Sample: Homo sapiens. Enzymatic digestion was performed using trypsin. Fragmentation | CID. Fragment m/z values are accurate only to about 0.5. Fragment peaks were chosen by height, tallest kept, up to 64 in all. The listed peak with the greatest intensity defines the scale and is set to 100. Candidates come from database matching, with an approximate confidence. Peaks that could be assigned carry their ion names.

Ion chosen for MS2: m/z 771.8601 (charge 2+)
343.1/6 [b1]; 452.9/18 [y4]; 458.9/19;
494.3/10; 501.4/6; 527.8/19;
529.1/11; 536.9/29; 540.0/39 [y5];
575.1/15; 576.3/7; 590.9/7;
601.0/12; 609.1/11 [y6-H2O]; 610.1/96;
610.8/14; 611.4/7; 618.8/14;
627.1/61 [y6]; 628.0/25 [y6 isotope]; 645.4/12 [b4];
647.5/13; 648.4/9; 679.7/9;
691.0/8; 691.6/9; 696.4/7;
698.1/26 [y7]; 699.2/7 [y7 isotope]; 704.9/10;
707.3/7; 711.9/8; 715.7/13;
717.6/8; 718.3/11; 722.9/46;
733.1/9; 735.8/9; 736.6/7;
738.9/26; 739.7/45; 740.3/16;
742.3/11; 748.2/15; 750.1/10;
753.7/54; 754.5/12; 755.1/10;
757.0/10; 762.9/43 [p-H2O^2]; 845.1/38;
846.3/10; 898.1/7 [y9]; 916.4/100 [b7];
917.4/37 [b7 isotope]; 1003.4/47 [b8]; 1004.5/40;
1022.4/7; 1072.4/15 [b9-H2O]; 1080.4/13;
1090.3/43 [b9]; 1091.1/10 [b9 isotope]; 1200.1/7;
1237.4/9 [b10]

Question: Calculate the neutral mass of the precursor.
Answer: Neutral mass = 2 × (m/z − 1.00728) = 1541.706 Da.

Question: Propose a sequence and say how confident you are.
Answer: (+229.16)-LSSQEAASSFGDD
P(correct): 99%

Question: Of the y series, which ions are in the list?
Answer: y4, y5, y6, y7 and y9.

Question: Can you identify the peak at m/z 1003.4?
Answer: Ion b8 is the peak at m/z 1003.4: the first 8 residues (LSSQEAAS), charge 1+.

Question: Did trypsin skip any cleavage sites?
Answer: Zero missed sites.